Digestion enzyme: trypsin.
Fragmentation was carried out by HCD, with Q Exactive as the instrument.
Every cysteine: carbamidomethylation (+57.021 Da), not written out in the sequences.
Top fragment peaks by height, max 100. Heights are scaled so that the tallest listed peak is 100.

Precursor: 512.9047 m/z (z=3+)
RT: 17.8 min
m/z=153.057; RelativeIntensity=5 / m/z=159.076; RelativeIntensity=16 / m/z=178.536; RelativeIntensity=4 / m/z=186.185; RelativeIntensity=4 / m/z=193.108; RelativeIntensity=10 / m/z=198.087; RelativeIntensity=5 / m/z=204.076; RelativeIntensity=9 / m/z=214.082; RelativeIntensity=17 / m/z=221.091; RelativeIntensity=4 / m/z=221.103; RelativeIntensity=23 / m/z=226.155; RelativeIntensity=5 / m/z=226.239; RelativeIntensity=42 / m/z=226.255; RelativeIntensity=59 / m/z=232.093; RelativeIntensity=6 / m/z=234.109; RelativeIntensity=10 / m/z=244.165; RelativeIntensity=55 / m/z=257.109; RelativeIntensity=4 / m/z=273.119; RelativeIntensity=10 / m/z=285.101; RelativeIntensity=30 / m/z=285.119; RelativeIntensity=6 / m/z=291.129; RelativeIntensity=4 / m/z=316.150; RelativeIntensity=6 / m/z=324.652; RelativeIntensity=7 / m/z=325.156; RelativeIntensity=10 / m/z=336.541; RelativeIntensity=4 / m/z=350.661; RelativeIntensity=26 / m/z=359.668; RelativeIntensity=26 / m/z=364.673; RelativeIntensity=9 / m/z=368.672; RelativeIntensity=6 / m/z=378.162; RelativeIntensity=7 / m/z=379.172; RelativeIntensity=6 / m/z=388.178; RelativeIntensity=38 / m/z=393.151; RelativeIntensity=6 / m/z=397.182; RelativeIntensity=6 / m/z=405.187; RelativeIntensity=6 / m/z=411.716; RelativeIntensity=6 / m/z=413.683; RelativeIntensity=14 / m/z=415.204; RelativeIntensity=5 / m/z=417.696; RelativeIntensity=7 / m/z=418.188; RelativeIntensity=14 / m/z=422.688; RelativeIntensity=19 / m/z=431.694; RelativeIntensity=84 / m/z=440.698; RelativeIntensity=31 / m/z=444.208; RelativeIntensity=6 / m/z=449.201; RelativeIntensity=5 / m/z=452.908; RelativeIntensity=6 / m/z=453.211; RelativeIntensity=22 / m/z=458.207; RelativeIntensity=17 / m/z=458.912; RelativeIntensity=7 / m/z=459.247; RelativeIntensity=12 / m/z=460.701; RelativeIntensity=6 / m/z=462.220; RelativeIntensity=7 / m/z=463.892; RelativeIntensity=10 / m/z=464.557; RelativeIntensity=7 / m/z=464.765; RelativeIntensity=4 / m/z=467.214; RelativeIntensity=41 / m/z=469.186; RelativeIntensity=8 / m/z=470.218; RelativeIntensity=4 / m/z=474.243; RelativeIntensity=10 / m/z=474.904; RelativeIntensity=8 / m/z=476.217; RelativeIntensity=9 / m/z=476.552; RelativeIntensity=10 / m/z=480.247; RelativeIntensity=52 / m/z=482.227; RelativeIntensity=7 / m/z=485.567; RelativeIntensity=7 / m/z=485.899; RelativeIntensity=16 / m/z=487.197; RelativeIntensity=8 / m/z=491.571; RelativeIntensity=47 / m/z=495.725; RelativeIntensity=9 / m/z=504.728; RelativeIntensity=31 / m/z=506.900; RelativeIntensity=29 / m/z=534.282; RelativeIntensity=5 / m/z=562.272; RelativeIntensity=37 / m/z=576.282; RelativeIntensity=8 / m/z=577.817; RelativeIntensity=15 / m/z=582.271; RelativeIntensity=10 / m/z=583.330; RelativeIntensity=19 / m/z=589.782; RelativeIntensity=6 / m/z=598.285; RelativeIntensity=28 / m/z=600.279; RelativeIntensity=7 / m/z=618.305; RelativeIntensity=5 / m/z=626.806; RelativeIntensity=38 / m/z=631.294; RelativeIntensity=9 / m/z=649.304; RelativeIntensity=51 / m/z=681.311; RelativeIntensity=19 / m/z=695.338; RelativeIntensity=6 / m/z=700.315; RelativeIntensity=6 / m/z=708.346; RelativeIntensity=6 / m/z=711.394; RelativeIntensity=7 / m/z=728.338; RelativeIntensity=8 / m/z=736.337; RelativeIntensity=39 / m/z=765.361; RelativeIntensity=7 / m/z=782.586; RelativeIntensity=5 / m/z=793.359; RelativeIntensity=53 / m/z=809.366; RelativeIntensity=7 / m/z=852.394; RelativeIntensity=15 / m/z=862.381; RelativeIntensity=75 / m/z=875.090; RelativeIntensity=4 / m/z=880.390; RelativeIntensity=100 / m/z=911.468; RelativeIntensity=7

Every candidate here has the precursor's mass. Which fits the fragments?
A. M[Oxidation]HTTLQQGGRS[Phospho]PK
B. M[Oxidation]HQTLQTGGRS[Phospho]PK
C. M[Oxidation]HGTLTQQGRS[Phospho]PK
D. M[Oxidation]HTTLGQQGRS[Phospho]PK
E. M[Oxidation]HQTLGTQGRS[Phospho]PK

Candidate A: M[Oxidation]HTTLQQGGRS[Phospho]PK. Matched b and y ion counts: 12 for A, 5 for B, 7 for C, 9 for D and 4 for E.

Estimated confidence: 99%
Labelled peaks: y2+ (244.165); precursor-H3PO4+++ (480.247); precursor-CH4SO+++ (491.571); y11++ (626.806); b2+ (285.101); precursor-H2O+++ (506.900); b11-H3PO4++ (598.285); b2-CH4SO+ (221.103); y6+ (681.311); y6-H3PO4+ (583.330); y11-H3PO4++ (577.817); b5-H2O+ (582.271); y12+++ (463.892); b6++ (364.673); b4+ (487.197); b4-H2O+ (469.186); b6+ (728.338); y10++ (576.282); y7+ (809.366); b5+ (600.279); y7-H3PO4+ (711.394); y12++ (695.338); y8-NH3++ (460.701); y7++ (405.187); y3-H2O+ (393.151); y2-H2O+ (226.155); a2+ (257.109)